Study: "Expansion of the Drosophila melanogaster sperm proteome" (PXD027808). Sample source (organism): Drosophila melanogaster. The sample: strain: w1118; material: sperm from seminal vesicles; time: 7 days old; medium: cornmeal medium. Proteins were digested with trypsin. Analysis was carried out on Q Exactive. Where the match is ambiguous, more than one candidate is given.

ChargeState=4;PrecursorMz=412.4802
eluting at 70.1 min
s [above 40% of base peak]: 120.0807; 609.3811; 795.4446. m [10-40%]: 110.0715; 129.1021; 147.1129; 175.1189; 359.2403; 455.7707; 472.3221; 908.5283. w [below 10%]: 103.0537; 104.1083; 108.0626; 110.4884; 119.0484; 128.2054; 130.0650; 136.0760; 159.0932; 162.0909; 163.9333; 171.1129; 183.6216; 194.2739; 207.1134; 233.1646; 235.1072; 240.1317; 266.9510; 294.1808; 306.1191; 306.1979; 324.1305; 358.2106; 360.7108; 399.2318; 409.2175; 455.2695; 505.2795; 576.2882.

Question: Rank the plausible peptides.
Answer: KQTFSFLGEHIALR 99%

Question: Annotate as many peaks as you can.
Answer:
| m/z | ion |
|---|---|
| 110.0715 | immonium H |
| 120.0807 | b2-H2O++ |
| 171.1129 | internal-LG |
| 175.1189 | y1 |
| 207.1134 | internal-FS-CO |
| 235.1072 | internal-FS |
| 240.1317 | b2-NH3 |
| 306.1191 | internal-GEH-H2O |
| 324.1305 | internal-GEH |
| 358.2106 | b3 |
| 359.2403 | y3 |
| 360.7108 | y6-H2O++ |
| 472.3221 | y4 |
| 505.2795 | b4 |
| 609.3811 | y5 |
| 795.4446 | y7 |
| 908.5283 | y8 |

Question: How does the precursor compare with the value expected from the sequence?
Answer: The calculated m/z is 412.4808, so the error is -1.4 ppm.

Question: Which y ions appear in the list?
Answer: y1, y3, y4, y5, y7 and y8.

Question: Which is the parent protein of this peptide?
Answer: Male fertility factor kl5 (kl-5, Q5LJN5), residues 2021 to 2034.

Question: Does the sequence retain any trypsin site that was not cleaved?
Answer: 1, located after K1.